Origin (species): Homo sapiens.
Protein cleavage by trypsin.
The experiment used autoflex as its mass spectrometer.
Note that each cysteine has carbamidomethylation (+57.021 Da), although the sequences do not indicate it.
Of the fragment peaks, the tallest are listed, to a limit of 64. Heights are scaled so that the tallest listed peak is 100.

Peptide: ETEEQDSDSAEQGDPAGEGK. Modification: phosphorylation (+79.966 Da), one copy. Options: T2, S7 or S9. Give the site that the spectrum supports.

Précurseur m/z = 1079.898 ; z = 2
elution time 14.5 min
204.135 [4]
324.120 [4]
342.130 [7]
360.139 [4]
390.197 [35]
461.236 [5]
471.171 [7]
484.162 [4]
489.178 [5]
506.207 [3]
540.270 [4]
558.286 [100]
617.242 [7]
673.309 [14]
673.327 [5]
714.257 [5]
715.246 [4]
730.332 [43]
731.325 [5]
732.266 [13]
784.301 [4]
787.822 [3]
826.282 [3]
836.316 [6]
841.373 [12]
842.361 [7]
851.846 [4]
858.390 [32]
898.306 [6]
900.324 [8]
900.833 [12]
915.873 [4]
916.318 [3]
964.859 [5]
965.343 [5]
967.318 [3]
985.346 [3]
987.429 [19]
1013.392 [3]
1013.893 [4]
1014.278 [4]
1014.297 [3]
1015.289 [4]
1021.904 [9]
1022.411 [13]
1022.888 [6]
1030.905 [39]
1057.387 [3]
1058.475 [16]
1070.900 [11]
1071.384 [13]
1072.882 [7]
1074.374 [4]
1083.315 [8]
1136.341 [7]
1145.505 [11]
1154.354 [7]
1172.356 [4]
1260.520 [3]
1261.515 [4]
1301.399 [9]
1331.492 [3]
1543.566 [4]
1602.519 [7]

ETEEQDS[Phospho]DSAEQGDPAGEGK, with S7 as the site. The fragment evidence, b8 at 1014.297, y12 at 1145.505 and y13 at 1260.520, agrees with S7 but not with S9. The ion evidence from b5 at 617.242, b6 at 732.266 and y17 2+ at 900.324 matches a modified S7 and not a modification on T2.

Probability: 99%
Fragment matches: 204.135 y2, 342.130 b3-H2O, 360.139 b3, 390.197 y4, 461.236 y5, 471.171 b4-H2O, 489.178 b4, 540.270 y6-H2O, 558.286 y6, 617.242 b5, 673.309 y7, 714.257 y14 2+, 715.246 b6-NH3, 730.332 y8, 732.266 b6, 841.373 y9-NH3, 858.390 y9, 900.324 y17 2+, 900.833 y17 2+ iso1, 915.873 y18-H3PO4 2+, 916.318 b8-H3PO4, 964.859 y18 2+, 987.429 y10, 1014.297 b8, 1030.905 parent-H3PO4 2+, 1058.475 y11, 1070.900 parent-H2O 2+, 1071.384 parent-NH3 2+, 1074.374 b10-H3PO4, 1083.315 b9-H2O, 1145.505 y12, 1154.354 b10-H2O, 1172.356 b10, 1260.520 y13, 1261.515 y13 iso1, 1301.399 b11, 1331.492 b12-H3PO4